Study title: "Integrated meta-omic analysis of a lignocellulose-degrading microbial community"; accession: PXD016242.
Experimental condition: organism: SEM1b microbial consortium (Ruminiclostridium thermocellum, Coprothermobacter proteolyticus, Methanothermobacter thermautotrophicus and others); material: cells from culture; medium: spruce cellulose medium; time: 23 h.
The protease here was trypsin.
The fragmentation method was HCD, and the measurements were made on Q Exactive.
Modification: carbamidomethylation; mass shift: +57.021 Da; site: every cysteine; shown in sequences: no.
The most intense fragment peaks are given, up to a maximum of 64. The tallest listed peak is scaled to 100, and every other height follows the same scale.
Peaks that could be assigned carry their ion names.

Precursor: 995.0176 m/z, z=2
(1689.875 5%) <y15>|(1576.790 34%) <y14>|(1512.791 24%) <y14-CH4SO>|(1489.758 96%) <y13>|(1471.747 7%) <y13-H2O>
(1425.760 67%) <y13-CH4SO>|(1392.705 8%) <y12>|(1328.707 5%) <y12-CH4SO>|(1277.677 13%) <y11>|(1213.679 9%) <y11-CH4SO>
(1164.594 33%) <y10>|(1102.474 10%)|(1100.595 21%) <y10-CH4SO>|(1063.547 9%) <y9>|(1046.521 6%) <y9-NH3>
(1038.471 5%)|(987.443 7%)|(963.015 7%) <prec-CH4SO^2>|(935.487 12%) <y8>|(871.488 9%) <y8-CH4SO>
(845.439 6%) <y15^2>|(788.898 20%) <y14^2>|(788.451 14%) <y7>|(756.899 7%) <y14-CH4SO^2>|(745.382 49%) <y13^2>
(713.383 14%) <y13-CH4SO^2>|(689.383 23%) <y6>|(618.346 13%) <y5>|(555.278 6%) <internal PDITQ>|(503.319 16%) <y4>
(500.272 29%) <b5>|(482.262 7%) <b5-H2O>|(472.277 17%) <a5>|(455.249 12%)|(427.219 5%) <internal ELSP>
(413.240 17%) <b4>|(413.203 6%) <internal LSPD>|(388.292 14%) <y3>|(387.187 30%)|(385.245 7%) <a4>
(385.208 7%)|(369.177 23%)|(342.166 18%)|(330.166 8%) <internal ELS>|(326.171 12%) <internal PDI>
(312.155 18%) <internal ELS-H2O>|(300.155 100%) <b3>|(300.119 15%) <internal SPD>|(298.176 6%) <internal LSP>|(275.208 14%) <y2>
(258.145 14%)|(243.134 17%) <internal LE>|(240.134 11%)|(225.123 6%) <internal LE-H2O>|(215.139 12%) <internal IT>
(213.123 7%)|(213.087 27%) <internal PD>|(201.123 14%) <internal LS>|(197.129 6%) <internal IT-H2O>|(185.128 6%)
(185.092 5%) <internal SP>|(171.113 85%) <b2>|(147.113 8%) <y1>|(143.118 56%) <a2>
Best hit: GLELSPDITQM(ox)VADDLKK (99%)
Elemental formula: C85H145N21O31S
Intensity explained: 87%
Cleavages seen: 16 of 17
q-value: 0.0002
Precursor neutral mass: 1988.021 Da
Residues whose order the peaks leave open: G1-L2